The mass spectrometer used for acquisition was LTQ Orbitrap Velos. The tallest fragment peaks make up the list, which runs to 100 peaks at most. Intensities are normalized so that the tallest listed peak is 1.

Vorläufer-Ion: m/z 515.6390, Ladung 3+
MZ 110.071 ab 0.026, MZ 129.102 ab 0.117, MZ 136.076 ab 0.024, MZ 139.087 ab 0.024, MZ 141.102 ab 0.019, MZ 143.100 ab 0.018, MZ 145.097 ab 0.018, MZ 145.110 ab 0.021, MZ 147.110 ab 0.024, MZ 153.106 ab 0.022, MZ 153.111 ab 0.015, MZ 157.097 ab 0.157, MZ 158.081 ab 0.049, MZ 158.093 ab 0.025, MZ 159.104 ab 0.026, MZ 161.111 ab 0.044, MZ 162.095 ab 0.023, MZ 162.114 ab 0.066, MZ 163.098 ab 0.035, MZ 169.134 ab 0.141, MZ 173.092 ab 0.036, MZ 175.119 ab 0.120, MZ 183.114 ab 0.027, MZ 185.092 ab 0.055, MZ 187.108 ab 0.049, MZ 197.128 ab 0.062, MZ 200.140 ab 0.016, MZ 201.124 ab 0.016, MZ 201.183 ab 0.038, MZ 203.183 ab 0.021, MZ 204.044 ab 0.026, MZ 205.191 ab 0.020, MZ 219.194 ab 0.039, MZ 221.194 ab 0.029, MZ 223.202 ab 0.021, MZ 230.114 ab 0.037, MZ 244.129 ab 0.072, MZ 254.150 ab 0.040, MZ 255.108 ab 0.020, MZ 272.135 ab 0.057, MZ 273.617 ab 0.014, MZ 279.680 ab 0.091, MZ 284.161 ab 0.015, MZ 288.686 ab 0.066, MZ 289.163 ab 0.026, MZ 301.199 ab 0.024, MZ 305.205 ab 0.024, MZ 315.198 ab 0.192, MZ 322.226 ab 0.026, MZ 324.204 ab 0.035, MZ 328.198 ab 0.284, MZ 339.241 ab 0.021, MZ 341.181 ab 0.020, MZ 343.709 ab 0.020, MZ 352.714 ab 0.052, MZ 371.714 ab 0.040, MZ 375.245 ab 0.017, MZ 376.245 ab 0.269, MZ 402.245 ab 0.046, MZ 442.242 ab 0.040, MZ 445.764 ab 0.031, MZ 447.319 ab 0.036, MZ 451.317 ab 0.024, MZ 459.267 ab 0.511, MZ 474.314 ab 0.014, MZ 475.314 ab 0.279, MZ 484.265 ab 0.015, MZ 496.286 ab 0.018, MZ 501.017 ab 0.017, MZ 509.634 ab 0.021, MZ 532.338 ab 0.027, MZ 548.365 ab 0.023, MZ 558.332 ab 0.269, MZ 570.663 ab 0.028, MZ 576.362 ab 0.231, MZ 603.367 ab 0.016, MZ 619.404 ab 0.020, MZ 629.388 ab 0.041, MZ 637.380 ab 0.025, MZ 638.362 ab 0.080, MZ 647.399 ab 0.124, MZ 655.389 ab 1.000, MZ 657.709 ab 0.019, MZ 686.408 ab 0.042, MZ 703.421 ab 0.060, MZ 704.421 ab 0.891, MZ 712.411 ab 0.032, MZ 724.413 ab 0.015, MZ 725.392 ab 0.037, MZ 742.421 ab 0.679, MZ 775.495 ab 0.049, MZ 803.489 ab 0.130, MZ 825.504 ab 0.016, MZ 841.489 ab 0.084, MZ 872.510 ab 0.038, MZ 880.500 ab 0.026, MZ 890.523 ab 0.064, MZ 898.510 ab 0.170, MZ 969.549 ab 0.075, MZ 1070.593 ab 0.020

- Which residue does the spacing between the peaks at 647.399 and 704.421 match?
  Gap of 57.022 observed, consistent with residue mass 57.021 for glycine (G).

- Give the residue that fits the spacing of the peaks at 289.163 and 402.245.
  Observed difference: 113.082. Matching residue: leucine or isoleucine (L/I). Residue mass: 113.084.

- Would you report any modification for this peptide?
  Yes. Mods: an iTRAQ 8-plex tag on the N-terminus.

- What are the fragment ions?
  175.119 [y1] | 289.163 [y2] | 402.245 [y3] | 459.267 [y4] | 558.332 [y5] | 655.389 [y6] | 328.198 [y6++] | 742.421 [y7] | 371.714 [y7++] | 841.489 [y8] | 898.510 [y9] | 969.549 [y10] | 1070.593 [y11] | 376.245 [b1] | 475.314 [b2] | 576.362 [b3] | 647.399 [b4] | 704.421 [b5] | 803.489 [b6] | 890.523 [b7] | 158.093 [y1-NH3] | 272.135 [y2-NH3] | 442.242 [y4-NH3] | 638.362 [y6-NH3] | 724.413 [y7-H2O] | 725.392 [y7-NH3] | 880.500 [y9-H2O] | 629.388 [b4-H2O] | 686.408 [b5-H2O] | 872.510 [b7-H2O] | 447.319 [a2] | 548.365 [a3] | 619.404 [a4] | 775.495 [a6] | 509.634 [parent-H2O+++] | 129.102 [int(GV-CO)] | 145.097 [int(TA-CO)] | 157.097 [int(GV)] | 169.134 [int(PV-CO)] | 173.092 [int(TA)] | 183.114 [int(VT-H2O)] | 185.092 [int(SP)] | 187.108 [int(VS)] | 197.128 [int(PV)] | 201.124 [int(VT)] | 230.114 [int(TAG)] | 244.129 [int(GVS)] | 254.150 [int(PVG)] | 284.161 [int(VSP)] | 341.181 [int(GVSP)]

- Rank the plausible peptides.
  [iTRAQ8plex]-AVTAGVSPVGLNR (99%)

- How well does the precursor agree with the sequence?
  Error in ppm: -2.4 (calculated m/z 515.6402).